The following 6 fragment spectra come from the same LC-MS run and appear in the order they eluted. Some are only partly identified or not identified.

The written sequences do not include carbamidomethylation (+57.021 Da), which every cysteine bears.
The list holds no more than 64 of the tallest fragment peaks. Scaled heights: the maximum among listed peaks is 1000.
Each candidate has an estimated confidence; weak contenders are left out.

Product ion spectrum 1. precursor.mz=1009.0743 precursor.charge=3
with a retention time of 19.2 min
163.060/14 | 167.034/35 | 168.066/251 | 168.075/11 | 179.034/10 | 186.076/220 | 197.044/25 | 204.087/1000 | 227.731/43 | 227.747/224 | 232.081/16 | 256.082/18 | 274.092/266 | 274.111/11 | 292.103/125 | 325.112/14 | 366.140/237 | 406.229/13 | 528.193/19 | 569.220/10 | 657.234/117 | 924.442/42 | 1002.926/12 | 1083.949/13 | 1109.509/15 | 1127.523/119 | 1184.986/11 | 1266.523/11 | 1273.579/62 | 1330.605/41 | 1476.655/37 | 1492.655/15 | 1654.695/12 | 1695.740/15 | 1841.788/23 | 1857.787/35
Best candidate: unknown

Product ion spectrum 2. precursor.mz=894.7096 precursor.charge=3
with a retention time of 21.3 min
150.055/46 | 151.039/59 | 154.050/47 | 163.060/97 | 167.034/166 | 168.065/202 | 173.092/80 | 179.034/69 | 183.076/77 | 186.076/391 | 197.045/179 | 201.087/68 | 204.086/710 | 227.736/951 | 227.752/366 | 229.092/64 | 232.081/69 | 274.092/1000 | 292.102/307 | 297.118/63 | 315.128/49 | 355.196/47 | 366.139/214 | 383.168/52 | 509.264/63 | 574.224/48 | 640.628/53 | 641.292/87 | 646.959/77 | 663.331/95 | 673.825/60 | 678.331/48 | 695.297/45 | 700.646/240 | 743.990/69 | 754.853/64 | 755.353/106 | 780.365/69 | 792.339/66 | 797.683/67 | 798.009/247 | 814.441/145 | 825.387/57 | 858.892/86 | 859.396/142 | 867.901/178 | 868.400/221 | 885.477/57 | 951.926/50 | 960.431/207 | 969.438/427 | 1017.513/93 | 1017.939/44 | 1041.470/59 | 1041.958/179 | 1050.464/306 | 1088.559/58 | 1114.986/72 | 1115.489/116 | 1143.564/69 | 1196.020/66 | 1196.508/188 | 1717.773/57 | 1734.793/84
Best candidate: no reliable match

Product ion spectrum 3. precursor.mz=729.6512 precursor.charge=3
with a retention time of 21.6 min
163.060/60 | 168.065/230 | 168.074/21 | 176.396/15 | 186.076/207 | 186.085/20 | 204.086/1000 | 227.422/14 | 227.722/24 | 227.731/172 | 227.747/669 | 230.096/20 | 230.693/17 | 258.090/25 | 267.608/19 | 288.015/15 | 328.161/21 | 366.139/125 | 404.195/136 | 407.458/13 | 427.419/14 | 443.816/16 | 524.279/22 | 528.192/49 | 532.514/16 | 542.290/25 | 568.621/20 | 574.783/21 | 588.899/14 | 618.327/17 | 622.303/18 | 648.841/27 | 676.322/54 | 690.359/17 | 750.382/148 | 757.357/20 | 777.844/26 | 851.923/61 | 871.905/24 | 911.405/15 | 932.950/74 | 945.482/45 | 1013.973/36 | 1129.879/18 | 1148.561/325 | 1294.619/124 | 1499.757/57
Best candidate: GGN[+1241.4545]VTLPCK (prob. 0.90)
Fragment assignments:
163.060/60 (none) | 168.065/230 (HexNAc-2H2O) | 168.074/21 (none) | 176.396/15 (none) | 186.076/207 (HexNAc-H2O) | 186.085/20 (none) | 204.086/1000 (HexNAc) | 227.422/14 (none) | 227.722/24 (none) | 227.731/172 (none) | 227.747/669 (none) | 230.096/20 (PC-CO internal) | 230.693/17 (none) | 258.090/25 (PC internal) | 267.608/19 (none) | 288.015/15 (none) | 328.161/21 (b4) | 366.139/125 (HexHexNAc) | 404.195/136 (y3) | 407.458/13 (none) | 427.419/14 (none) | 443.816/16 (none) | 524.279/22 (b6-H2O) | 528.192/49 (Hex2HexNAc) | 532.514/16 (none) | 542.290/25 (b6) | 568.621/20 (none) | 574.783/21 (Y1++) | 588.899/14 (none) | 618.327/17 (y5) | 622.303/18 (none) | 648.841/27 (none) | 676.322/54 (Y2++) | 690.359/17 (none) | 750.382/148 (none) | 757.357/20 (Y3++) | 777.844/26 (none) | 851.923/61 (none) | 871.905/24 (none) | 911.405/15 (none) | 932.950/74 (none) | 945.482/45 (Y0) | 1013.973/36 (none) | 1129.879/18 (none) | 1148.561/325 (Y1) | 1294.619/124 (Y1+Fuc) | 1499.757/57 (none)

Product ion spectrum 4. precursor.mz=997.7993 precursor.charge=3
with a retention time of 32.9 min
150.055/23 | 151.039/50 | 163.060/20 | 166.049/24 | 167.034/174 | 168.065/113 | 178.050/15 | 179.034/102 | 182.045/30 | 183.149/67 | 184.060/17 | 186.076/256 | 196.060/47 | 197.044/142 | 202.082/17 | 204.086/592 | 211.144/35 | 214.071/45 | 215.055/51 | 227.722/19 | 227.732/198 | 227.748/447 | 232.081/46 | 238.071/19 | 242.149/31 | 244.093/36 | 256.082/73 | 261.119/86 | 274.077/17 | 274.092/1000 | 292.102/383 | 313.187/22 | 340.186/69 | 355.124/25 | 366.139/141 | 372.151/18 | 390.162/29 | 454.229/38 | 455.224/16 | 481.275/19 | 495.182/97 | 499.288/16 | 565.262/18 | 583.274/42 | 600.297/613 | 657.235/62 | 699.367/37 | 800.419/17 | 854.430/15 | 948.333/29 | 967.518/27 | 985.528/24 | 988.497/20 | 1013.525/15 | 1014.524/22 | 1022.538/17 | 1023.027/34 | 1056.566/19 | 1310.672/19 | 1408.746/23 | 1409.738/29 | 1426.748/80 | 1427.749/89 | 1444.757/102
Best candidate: IQASVATNSIASTTVPLENQ plus O-linked sugar of composition HexNAc1Hex1NeuAc2 (+947.323 Da), site not determined (prob. 0.90)
Fragment assignments:
150.055/23 (none) | 151.039/50 (none) | 163.060/20 (none) | 166.049/24 (none) | 167.034/174 (none) | 168.065/113 (HexNAc-2H2O) | 178.050/15 (none) | 179.034/102 (none) | 182.045/30 (none) | 183.149/67 (PL-CO internal) | 184.060/17 (none) | 186.076/256 (HexNAc-H2O) | 196.060/47 (none) | 197.044/142 (none) | 202.082/17 (NS internal) | 204.086/592 (HexNAc) | 211.144/35 (PL internal) | 214.071/45 (none) | 215.055/51 (none) | 227.722/19 (none) | 227.732/198 (none) | 227.748/447 (none) | 232.081/46 (none) | 238.071/19 (none) | 242.149/31 (b2) | 244.093/36 (y2-NH3) | 256.082/73 (none) | 261.119/86 (y2) | 274.077/17 (none) | 274.092/1000 (NeuAc-H2O) | 292.102/383 (NeuAc) | 313.187/22 (b3) | 340.186/69 (PLE internal) | 355.124/25 (none) | 366.139/141 (HexHexNAc) | 372.151/18 (y3-H2O) | 390.162/29 (y3) | 454.229/38 (PLEN internal) | 455.224/16 (none) | 481.275/19 (b5-H2O) | 495.182/97 (none) | 499.288/16 (b5) | 565.262/18 (none) | 583.274/42 (y5-NH3) | 600.297/613 (y5) | 657.235/62 (HexHexNAcNeuAc) | 699.367/37 (y6) | 800.419/17 (y7) | 854.430/15 (b9-H2O) | 948.333/29 (none) | 967.518/27 (b10-H2O) | 985.528/24 (b10) | 988.497/20 (y9) | 1013.525/15 (none) | 1014.524/22 (none) | 1022.538/17 (Y0++) | 1023.027/34 (none) | 1056.566/19 (b11) | 1310.672/19 (none) | 1408.746/23 (none) | 1409.738/29 (none) | 1426.748/80 (b15-H2O) | 1427.749/89 (b15-H2O 13C) | 1444.757/102 (b15)

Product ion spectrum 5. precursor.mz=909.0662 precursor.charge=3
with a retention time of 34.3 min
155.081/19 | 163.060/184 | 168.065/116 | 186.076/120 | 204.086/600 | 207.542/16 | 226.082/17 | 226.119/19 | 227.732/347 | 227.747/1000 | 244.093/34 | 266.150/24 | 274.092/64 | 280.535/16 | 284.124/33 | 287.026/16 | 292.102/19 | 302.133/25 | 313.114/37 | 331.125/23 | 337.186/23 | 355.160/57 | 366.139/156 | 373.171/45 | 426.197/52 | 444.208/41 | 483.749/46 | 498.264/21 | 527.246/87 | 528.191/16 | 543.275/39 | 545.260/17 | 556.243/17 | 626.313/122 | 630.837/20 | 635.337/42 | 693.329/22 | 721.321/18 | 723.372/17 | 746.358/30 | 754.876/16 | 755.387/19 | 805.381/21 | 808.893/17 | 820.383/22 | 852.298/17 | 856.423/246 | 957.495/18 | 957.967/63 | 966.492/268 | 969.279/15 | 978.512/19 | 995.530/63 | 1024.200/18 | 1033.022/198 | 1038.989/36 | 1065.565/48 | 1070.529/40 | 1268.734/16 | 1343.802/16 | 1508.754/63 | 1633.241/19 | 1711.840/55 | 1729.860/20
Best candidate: NESIVPFSPYEVK, glycosylated (about 1216 Da of glycan, composition uncertain) (prob. 0.90)
Fragment assignments:
155.081/19 (none) | 163.060/184 (none) | 168.065/116 (HexNAc-2H2O) | 186.076/120 (HexNAc-H2O) | 204.086/600 (HexNAc) | 207.542/16 (none) | 226.082/17 (b2-H2O) | 226.119/19 (none) | 227.732/347 (none) | 227.747/1000 (none) | 244.093/34 (b2) | 266.150/24 (none) | 274.092/64 (none) | 280.535/16 (none) | 284.124/33 (none) | 287.026/16 (none) | 292.102/19 (none) | 302.133/25 (none) | 313.114/37 (b3-H2O) | 331.125/23 (b3) | 337.186/23 (none) | 355.160/57 (none) | 366.139/156 (HexHexNAc) | 373.171/45 (none) | 426.197/52 (b4-H2O) | 444.208/41 (b4) | 483.749/46 (y8++) | 498.264/21 (none) | 527.246/87 (none) | 528.191/16 (Hex2HexNAc) | 543.275/39 (b5) | 545.260/17 (none) | 556.243/17 (none) | 626.313/122 (none) | 630.837/20 (none) | 635.337/42 (y5) | 693.329/22 (none) | 721.321/18 (PFSPYE internal) | 723.372/17 (none) | 746.358/30 (none) | 754.876/16 (none) | 755.387/19 (none) | 805.381/21 (none) | 808.893/17 (none) | 820.383/22 (none) | 852.298/17 (none) | 856.423/246 (b8-H2O) | 957.495/18 (none) | 957.967/63 (Y2++) | 966.492/268 (y8) | 969.279/15 (none) | 978.512/19 (none) | 995.530/63 (none) | 1024.200/18 (none) | 1033.022/198 (none) | 1038.989/36 (Y3++) | 1065.565/48 (y9) | 1070.529/40 (none) | 1268.734/16 (none) | 1343.802/16 (none) | 1508.754/63 (Y0) | 1633.241/19 (none) | 1711.840/55 (Y1) | 1729.860/20 (none)

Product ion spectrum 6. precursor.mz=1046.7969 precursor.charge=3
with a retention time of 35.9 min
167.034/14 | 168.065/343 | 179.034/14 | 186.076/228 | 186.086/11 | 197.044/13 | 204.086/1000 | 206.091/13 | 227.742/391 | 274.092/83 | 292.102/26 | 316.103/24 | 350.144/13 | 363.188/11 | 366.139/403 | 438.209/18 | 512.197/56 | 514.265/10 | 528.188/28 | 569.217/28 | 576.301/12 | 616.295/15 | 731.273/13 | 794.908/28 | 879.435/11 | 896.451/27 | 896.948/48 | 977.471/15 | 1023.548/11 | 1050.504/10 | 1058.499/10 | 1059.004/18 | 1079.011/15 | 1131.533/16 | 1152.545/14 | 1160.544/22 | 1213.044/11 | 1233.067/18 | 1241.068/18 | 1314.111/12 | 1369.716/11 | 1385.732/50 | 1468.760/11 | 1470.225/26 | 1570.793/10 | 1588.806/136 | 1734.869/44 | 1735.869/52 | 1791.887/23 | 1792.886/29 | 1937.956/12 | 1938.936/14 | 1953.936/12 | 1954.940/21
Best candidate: no reliable match

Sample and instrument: Peptides were produced with trypsin as the protease. The fragmentation method was HCD.